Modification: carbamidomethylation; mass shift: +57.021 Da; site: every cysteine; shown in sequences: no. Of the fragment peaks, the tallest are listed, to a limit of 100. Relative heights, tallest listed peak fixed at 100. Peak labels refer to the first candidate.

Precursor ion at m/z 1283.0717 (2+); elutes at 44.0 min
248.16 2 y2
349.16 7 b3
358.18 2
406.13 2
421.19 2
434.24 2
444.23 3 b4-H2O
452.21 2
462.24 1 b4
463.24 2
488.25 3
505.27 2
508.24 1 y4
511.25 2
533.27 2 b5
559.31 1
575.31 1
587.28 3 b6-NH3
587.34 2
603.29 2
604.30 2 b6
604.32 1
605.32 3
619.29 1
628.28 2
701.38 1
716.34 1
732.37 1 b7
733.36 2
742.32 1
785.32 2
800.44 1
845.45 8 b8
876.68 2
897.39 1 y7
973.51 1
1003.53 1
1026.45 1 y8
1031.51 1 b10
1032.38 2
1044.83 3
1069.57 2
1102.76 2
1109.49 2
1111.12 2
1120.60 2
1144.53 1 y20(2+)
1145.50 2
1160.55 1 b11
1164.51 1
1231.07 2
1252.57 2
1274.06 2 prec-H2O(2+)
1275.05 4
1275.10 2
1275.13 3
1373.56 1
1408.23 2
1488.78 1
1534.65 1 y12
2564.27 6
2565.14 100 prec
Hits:
1) YNALAAQLGEEYTDELM[Oxidation]EEMTK	highly likely
Chemical formula: C109H169N25O42S2
Explained intensity: 63%
Backbone bonds with an ion: 13 of 21
Protein's organism: Caulobacter vibrioides

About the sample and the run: The sample analysed here came from Caulobacter vibrioides NA1000. Experimental condition: strain: NA1000; material: whole cells. Enzyme: trypsin. Data acquired on timsTOF Pro.